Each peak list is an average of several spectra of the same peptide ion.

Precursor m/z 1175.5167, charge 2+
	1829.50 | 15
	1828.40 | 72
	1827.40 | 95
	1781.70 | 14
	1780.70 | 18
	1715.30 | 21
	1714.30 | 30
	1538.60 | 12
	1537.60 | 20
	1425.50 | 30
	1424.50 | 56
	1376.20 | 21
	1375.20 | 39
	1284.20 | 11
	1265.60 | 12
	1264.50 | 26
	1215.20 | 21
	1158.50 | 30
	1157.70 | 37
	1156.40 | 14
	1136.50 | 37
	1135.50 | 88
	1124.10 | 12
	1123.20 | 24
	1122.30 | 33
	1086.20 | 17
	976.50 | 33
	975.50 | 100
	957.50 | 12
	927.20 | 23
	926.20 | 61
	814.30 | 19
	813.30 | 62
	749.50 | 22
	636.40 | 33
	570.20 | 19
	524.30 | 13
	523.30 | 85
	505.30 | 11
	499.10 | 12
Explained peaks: y5 523.30; y6 +L 636.40; y7 +L 749.50; y9 +PE 975.50; y10 +C[+57.0215] 1135.50; y11 +E 1264.50; y12 +C[+57.0215] 1424.50; y13 +L 1537.60; y15 +NE 1780.70; b4 499.10; b5 +A 570.20; b7 +NE 813.30; b8 +L 926.20; b9 +C[+57.0215] 1086.20; b10 +E 1215.20; b11 +C[+57.0215] 1375.20; y5-H2O 505.30; y9-H2O 957.50; y5 iso1 524.30; b7 iso1 814.30; b8 iso1 927.20; y9 iso1 976.50; y10 iso1 1136.50; y11 iso1 1265.60; b11 iso1 1376.20; y12 iso1 1425.50; y13 iso1 1538.60; y15 iso1 1781.70
Putative peptide: C[+39.9949]NQIANELC[+57.0215]EC[+57.0215]PELLGSGFR [99%]
Calculated mass: 2349.0188 Da; Backbone bonds with an ion: 10 of 19; Source protein: Glutamate--cysteine ligase catalytic subunit (Gclc, P19468); Order taken from the database: C1-I4, N6-E7, P12-E13, G16-R20

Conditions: Biological source: Rattus norvegicus. Dissociation method: CID. Fragment masses are of low resolution, good to about 0.5 m/z.